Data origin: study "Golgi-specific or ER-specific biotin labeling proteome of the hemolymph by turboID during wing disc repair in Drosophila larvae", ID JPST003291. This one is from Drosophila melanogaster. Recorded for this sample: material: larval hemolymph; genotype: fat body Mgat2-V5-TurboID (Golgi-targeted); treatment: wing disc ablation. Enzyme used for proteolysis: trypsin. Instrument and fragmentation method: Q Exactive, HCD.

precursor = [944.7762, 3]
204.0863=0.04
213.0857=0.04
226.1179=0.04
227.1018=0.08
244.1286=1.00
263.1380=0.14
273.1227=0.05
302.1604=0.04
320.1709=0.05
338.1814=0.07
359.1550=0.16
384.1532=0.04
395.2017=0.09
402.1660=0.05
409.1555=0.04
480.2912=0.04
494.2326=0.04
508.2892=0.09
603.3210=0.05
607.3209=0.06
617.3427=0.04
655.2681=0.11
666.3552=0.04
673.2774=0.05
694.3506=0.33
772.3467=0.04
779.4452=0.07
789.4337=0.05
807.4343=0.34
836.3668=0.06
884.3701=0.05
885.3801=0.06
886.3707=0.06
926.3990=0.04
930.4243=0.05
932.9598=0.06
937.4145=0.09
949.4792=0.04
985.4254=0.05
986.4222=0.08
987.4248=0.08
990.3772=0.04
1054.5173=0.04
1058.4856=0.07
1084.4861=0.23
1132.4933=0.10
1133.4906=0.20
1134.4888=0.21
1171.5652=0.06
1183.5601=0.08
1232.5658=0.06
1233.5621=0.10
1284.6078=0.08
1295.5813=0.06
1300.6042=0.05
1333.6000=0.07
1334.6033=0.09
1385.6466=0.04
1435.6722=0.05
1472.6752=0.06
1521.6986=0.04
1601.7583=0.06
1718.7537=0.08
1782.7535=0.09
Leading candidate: LSHGLGEIPQFSWFHQIEM[Oxidation]GYDPQ
Assignment confidence: 90%
Modified residues: oxidation on M19
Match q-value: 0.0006
Residues the ladder does not order: L1-H3, G6-E7, P9-Q16, I17-Y21, P23-Q24
What each peak is:
m/z 244.13: y(2)
m/z 807.43: b(8)
m/z 694.35: b(7)
m/z 359.16: y(3)
m/z 508.29: b(5)
m/z 1334.60: b(23)-H2O²⁺
m/z 1782.75: y(14)-H2O
m/z 395.20: b(4)
m/z 227.10: y(2)-NH3
m/z 338.18: b(3)
m/z 932.96: b(16)²⁺
m/z 320.17: b(3)-H2O
m/z 226.12: y(2)-H2O
m/z 480.29: a(5)
m/z 213.09: internal-DP
m/z 666.36: a(7)